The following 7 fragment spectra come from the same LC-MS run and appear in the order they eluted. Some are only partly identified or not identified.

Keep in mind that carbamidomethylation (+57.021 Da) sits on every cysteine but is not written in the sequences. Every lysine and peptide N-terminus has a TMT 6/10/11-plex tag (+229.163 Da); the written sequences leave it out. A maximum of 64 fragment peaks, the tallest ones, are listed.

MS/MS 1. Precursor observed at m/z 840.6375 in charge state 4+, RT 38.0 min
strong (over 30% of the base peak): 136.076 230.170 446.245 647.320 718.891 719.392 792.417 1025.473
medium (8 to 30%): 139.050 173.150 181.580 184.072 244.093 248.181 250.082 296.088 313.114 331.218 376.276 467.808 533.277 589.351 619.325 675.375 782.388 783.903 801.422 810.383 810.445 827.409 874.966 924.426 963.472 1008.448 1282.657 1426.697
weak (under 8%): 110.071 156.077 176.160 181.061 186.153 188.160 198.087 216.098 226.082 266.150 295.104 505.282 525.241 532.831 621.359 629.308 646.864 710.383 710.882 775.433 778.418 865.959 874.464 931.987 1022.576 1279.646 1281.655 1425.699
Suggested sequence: none found

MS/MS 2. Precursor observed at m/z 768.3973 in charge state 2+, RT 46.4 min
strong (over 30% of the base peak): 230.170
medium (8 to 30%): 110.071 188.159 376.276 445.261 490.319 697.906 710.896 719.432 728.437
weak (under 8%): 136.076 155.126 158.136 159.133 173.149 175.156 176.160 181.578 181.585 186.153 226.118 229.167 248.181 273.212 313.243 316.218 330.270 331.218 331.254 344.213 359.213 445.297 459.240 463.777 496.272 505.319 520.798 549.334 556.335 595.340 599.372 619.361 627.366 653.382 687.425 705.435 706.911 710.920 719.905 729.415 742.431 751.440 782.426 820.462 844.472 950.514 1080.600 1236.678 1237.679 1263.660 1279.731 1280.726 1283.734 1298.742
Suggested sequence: no peptide assigned

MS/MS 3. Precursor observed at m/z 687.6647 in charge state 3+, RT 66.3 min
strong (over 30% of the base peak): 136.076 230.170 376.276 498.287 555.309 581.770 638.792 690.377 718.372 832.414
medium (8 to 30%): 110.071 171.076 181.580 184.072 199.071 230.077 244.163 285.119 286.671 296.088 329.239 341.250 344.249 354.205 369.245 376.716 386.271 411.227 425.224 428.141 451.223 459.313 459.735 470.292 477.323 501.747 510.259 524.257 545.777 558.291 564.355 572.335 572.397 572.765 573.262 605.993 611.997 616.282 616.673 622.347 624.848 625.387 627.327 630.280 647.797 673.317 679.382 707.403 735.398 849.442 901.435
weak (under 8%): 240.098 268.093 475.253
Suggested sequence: VLS(ph)NIS(ph)QNHDSTK
Posterior probability: 70%
Assignments: 376.276 (y1), 477.323 (y2), 564.355 (y3), 679.382 (y4), 329.239 (b1), 459.313 (y2-H2O), 625.387 (b4-H3PO4), 110.071 (imm. H), 230.170 (whole tag)

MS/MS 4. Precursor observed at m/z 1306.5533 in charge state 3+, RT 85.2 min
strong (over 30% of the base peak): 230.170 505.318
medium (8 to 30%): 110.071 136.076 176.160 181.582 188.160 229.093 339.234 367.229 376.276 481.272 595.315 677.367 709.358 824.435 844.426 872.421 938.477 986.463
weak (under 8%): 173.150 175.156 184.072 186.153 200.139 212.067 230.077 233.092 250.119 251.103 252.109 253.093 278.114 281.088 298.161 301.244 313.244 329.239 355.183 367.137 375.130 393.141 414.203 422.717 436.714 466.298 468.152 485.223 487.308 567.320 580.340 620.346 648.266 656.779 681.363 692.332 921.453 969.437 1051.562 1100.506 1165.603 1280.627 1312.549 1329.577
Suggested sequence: unidentified

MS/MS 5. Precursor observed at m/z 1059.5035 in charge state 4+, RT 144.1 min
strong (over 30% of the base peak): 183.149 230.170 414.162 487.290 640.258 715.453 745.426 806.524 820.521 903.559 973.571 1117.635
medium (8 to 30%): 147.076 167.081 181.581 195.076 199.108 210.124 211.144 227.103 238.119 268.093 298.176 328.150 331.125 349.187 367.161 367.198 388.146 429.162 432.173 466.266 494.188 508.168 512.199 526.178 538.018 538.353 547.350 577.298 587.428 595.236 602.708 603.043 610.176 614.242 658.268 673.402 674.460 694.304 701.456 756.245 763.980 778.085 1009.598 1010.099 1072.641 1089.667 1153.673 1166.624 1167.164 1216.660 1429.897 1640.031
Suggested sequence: not identified

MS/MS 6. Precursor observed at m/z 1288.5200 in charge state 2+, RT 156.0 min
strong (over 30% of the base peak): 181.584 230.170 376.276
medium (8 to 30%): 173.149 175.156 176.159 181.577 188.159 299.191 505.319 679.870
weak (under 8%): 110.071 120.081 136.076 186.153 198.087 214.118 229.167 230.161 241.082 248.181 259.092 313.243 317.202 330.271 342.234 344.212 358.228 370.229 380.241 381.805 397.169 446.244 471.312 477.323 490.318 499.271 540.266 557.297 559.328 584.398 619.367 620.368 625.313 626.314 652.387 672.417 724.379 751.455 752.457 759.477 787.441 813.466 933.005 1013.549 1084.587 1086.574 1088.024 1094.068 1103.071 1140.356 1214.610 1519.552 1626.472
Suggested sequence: no peptide assigned

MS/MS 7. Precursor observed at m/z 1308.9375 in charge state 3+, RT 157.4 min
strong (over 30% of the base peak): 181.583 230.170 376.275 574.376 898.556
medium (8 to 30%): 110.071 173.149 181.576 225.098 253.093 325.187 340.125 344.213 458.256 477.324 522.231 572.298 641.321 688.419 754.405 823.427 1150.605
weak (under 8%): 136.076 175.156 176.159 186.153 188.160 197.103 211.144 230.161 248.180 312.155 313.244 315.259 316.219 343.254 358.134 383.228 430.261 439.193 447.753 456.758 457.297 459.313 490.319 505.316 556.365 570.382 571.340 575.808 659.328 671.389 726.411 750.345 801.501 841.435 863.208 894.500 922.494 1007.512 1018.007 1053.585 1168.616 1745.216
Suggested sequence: unassigned

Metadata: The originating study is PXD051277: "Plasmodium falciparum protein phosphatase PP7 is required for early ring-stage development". Sample: Plasmodium falciparum 3D7. Recorded for this sample: strain: 3D7 DiCre PP7-HA:loxP; material: schizonts (saponin-lysed parasite pellet); medium: RPMI 1640 with Albumax II in human erythrocytes; extract: SMOAC phosphopeptide enrichment, basic reversed-phase fractionation; tmt channels: vehicle (DMSO) vs rapamycin-induced PP7 disruption, 5 each; fraction: fraction 4. The protease here was trypsin. Note that the data were acquired on Orbitrap Eclipse with HCD fragmentation.